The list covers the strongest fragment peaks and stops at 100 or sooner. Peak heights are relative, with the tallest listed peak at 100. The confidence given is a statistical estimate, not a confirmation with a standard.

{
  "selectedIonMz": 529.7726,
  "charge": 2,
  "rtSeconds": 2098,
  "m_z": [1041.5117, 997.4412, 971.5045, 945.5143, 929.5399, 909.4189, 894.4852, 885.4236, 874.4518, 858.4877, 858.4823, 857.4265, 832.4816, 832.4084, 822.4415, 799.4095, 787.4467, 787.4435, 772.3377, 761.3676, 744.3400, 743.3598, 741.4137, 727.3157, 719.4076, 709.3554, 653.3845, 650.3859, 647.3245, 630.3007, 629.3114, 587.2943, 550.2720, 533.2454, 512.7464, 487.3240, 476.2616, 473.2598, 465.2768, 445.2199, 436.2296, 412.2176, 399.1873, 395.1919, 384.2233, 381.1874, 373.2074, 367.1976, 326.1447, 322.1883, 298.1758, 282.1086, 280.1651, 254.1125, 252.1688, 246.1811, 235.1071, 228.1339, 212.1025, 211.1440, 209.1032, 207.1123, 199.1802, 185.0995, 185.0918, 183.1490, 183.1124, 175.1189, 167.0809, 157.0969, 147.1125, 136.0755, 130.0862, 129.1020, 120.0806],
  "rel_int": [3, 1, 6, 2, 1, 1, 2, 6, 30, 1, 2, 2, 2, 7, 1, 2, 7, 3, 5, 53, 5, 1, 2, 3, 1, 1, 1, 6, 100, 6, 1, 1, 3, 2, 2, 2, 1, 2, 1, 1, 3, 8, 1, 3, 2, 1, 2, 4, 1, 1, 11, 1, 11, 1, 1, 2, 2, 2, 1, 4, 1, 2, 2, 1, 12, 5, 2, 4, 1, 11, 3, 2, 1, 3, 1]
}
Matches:
#1 SPLNPNNFR: 0.99
Modifications: none
Precursor error: +0.1 ppm
Explained intensity: 73%
Protein match: Putative formate dehydrogenase SAV2309 (SAV2309, Q931G2)
Residues: 945-953
Order not shown by the fragments: none
Annotation: immonium F = 120.0806; a2 = 157.0969; b2-H2O = 167.0809; y1 = 175.1189; internal PL-CO = 183.1490; b2 = 185.0918; internal PL = 211.1440; internal NP = 212.1025; internal LN = 228.1339; b3-H2O = 280.1651; b3 = 298.1758; y2 = 322.1883; internal NPN = 326.1447; y6^2+ = 381.1874; a4 = 384.2233; b4-NH3 = 395.1919; b4 = 412.2176; y3 = 436.2296; y4-NH3 = 533.2454; y4 = 550.2720; y5-NH3 = 630.3007; y5 = 647.3245; y6-NH3 = 744.3400; y6 = 761.3676; y7-NH3 = 857.4265; y7 = 874.4518; y8 = 971.5045

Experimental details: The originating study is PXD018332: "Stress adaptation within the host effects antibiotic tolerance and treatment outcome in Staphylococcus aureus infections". In terms of species, the sample is from Staphylococcus aureus. The study asks how host-mediated stress (acidic pH, neutrophils, murine abscesses) and antibiotic treatment promote antibiotic-tolerant persisters in Staphylococcus aureus. Proteomics of insoluble protein fractions was used to link protein aggregation with dormancy and regrowth. Experimental condition: extract: insoluble protein fraction, trypsin digest. The proteins had been digested by trypsin. Measurements were performed with Q Exactive as the instrument.